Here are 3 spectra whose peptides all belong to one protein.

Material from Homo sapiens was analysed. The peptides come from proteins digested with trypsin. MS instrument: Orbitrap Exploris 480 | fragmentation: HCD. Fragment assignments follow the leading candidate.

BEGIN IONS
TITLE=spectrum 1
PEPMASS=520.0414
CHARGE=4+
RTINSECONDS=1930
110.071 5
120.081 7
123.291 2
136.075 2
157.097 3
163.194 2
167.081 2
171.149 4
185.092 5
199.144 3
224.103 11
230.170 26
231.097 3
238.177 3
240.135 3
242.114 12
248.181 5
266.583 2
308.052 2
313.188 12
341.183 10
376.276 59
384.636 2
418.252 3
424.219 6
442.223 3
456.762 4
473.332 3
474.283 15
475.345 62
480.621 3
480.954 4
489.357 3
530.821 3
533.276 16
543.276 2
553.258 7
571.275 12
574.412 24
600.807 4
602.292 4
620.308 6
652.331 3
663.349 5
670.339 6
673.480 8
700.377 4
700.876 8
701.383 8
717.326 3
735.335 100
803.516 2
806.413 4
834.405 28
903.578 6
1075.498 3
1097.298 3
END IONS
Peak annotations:
376.276: y1
475.345: y2
238.177: y2²⁺
574.412: y3
673.480: y4
903.578: y6
418.252: b2
533.276: b3
620.308: b4
735.335: b5
834.405: b6
1075.498: b9
602.292: b4-H2O
717.326: b5-H2O
806.413: a6
157.097: internal-GV
167.081: internal-PS-H2O
171.149: internal-VV-CO
185.092: internal-PS
199.144: internal-VV
224.103: internal-PSG-H2O
231.097: internal-TE
242.114: internal-PSG
341.183: internal-VPSG
571.275: internal-PSGVTE
230.170: cleaved tag
Putative peptide: (+229.16)-TSDSDVPSGVTEVVVK(+229.16), very strong

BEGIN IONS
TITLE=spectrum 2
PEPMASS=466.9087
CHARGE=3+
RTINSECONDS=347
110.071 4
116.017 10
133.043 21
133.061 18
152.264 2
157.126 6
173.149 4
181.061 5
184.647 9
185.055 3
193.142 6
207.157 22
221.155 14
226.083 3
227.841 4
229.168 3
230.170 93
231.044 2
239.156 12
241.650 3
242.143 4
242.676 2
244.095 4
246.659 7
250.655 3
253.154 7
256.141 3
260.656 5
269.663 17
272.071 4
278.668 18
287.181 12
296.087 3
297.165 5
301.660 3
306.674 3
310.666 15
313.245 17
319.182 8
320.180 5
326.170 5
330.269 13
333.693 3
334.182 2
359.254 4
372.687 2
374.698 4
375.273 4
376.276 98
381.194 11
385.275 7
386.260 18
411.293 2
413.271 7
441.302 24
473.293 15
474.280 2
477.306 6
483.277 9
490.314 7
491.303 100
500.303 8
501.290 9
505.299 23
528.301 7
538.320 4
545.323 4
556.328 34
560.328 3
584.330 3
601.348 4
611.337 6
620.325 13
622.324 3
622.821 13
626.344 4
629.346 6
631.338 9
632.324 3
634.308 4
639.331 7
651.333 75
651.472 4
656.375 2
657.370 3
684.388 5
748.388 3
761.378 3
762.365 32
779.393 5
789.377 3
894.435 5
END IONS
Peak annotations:
376.276: y1
491.303: y2
651.333: y3
326.170: y3²⁺
779.393: y4
626.344: y6²⁺
505.299: b2
253.154: b2²⁺
620.325: b3
310.666: b3²⁺
748.388: b4
374.698: b4²⁺
359.254: y1-NH3
473.293: y2-H2O
474.280: y2-NH3
634.308: y3-NH3
761.378: y4-H2O
762.365: y4-NH3
381.194: y4-H2O²⁺
441.302: b2-CH4SO
556.328: b3-CH4SO
301.660: b3-H2O²⁺
684.388: b4-CH4SO
477.306: a2
244.095: internal-DQ
601.348: internal-K(+229.16)DQ
133.043: imm. C(cam)
230.170: cleaved tag
Putative peptide: M(+15.99)K(+229.16)DQC(+57.02)DK(+229.16), very strong

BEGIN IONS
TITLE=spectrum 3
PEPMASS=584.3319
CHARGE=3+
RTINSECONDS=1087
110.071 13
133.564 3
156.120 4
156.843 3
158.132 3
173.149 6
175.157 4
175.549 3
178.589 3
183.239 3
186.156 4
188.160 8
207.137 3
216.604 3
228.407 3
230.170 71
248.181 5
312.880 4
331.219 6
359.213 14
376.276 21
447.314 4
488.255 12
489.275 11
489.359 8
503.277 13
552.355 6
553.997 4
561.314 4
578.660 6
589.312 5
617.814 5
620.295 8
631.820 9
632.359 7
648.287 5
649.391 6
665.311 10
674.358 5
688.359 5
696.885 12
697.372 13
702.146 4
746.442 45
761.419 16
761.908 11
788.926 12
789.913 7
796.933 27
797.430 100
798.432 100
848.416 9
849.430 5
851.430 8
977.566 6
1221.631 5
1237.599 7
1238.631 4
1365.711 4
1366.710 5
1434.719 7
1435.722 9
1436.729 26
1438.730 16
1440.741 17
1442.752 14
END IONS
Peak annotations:
376.276: y1
489.359: y2
649.391: y3
746.442: y4
552.355: y5²⁺
696.885: y7²⁺
359.213: b1
488.255: b2
648.287: b3
503.277: b4²⁺
631.820: b6²⁺
688.359: b7²⁺
331.219: a1
620.295: a3
578.660: precursor-NH3³⁺
230.170: cleaved tag
Putative peptide: (+229.16)-EEC(+57.02)K(+229.16)PC(+57.02)LK(+229.16), very strong

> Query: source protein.
Clusterin (CLU, P10909).

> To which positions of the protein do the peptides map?
EECKPCLK (111-118), MKDQCDK (298-304), TSDSDVPSGVTEVVVK (393-408).

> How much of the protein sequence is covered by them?
covered=31; length=449 residues; coverage=7%